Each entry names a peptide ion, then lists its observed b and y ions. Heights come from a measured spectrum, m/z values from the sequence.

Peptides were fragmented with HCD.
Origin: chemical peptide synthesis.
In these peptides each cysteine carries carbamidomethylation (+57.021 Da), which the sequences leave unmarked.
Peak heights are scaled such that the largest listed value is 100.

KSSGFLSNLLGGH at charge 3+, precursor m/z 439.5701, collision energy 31
156.077 ... 95 = y1; 192.106 ... 5 = y4^2+; 213.098 ... 41 = y2
216.134 ... 4 = b2; 248.648 ... 3 = y5^2+; 270.120 ... 100 = y3
310.674 ... 2 = b6^2+; 354.190 ... 1 = b7^2+; 360.188 ... 7 = b4
383.204 ... 91 = y4; 479.261 ... 7 = y9^2+; 496.288 ... 24 = y5
507.256 ... 65 = b5; 610.331 ... 10 = y6; 620.340 ... 28 = b6
697.363 ... 9 = y7; 707.372 ... 9 = b7; 821.415 ... 25 = b8
934.499 ... 7 = b9

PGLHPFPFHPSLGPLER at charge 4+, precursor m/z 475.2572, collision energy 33
155.081 ... 20 = b2; 175.119 ... 31 = y1; 203.116 ... 8 = b4^2+
251.642 ... 4 = b5^2+; 257.653 ... 9 = y4^2+; 268.166 ... 12 = b3
304.162 ... 5 = y2; 325.176 ... 9 = b6^2+; 405.224 ... 55 = b4
417.246 ... 13 = y3; 434.748 ... 20 = y8^2+; 502.277 ... 14 = b5
503.277 ... 14 = y9^2+; 514.298 ... 23 = y4; 515.767 ... 4 = b9^2+
571.320 ... 62 = y5; 625.338 ... 20 = y11^2+; 649.346 ... 15 = b6
684.404 ... 38 = y6; 698.872 ... 6 = y12^2+; 746.398 ... 4 = b7
771.436 ... 51 = y7; 868.489 ... 100 = y8; 893.467 ... 19 = b8

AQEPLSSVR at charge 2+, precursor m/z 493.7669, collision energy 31
175.119 ... 4 = y1; 200.103 ... 43 = b2; 274.187 ... 1 = y2
281.171 ... 1 = y5^2+; 329.146 ... 10 = b3; 329.698 ... 9 = y6^2+
361.219 ... 4 = y3; 448.251 ... 12 = y4; 561.336 ... 6 = y5
658.388 ... 100 = y6; 787.431 ... 49 = y7; 915.489 ... 1 = y8

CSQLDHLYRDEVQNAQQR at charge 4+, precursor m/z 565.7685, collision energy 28
175.119 ... 10 = y1; 216.122 ... 2 = y3^2+; 248.070 ... 16 = b2
251.640 ... 7 = y4^2+; 303.178 ... 37 = y2; 308.662 ... 5 = y5^2+
371.153 ... 19 = b6^2+; 372.691 ... 8 = y6^2+; 376.129 ... 8 = b3
427.695 ... 8 = b7^2+; 431.236 ... 87 = y3; 473.210 ... 16 = b11^3+
489.213 ... 3 = b4; 502.273 ... 54 = y4; 506.233 ... 14 = b12^3+
507.259 ... 2 = y12^3+; 544.260 ... 2 = y9^2+; 548.919 ... 48 = b13^3+
586.934 ... 20 = b14^3+; 587.277 ... 26 = b9^2+; 591.287 ... 10 = y14^3+
604.240 ... 8 = b5; 610.613 ... 8 = b15^3+; 616.316 ... 100 = y5
622.311 ... 6 = y10^2+; 628.982 ... 21 = y15^3+; 644.791 ... 3 = b10^2+
671.668 ... 44 = y16^3+; 700.679 ... 83 = y17^3+; 703.842 ... 45 = y11^2+
709.312 ... 47 = b11^2+; 741.298 ... 12 = b6; 744.375 ... 20 = y6
758.846 ... 66 = b12^2+; 760.384 ... 50 = y12^2+; 822.875 ... 51 = b13^2+
828.914 ... 11 = y13^2+; 854.383 ... 2 = b7; 879.897 ... 31 = b14^2+
886.427 ... 8 = y14^2+; 915.415 ... 6 = b15^2+; 942.969 ... 2 = y15^2+

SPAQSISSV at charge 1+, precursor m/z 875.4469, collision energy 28
118.086 ... 1 = y1; 185.092 ... 14 = b2; 205.118 ... 3 = y2
256.129 ... 22 = b3; 292.150 ... 7 = y3; 384.188 ... 100 = b4
405.234 ... 2 = y4; 471.220 ... 68 = b5; 492.266 ... 4 = y5
584.304 ... 57 = b6; 620.325 ... 12 = y6; 671.336 ... 28 = b7
691.362 ... 3 = y7; 758.368 ... 9 = b8; 788.415 ... 6 = y8

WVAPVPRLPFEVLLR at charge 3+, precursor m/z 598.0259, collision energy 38
175.119 ... 31 = y1; 286.155 ... 12 = b2; 357.192 ... 4 = b3
500.355 ... 8 = y4; 620.382 ... 30 = y10^2+; 718.443 ... 66 = y12^2+
753.961 ... 100 = y13^2+; 803.496 ... 27 = y14^2+; 873.519 ... 13 = y7
986.603 ... 6 = y8

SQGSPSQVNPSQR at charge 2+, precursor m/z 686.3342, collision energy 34
175.119 ... 21 = y1; 216.098 ... 63 = b2; 273.119 ... 30 = b3
360.151 ... 19 = b4; 487.262 ... 50 = y4; 506.762 ... 38 = y9^2+
601.305 ... 61 = y5; 700.374 ... 27 = y6; 828.432 ... 20 = y7
915.464 ... 21 = y8; 1012.517 ... 100 = y9; 1156.571 ... 50 = y11

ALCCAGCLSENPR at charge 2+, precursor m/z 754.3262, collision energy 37
175.119 ... 15 = y1; 185.128 ... 18 = b2; 272.172 ... 42 = y2
345.159 ... 16 = b3; 386.215 ... 23 = y3; 515.257 ... 12 = y4
602.289 ... 45 = y5; 633.248 ... 2 = b6; 715.373 ... 29 = y6
875.404 ... 26 = y7; 932.425 ... 100 = y8; 1003.463 ... 81 = y9
1163.493 ... 56 = y10; 1323.524 ... 25 = y11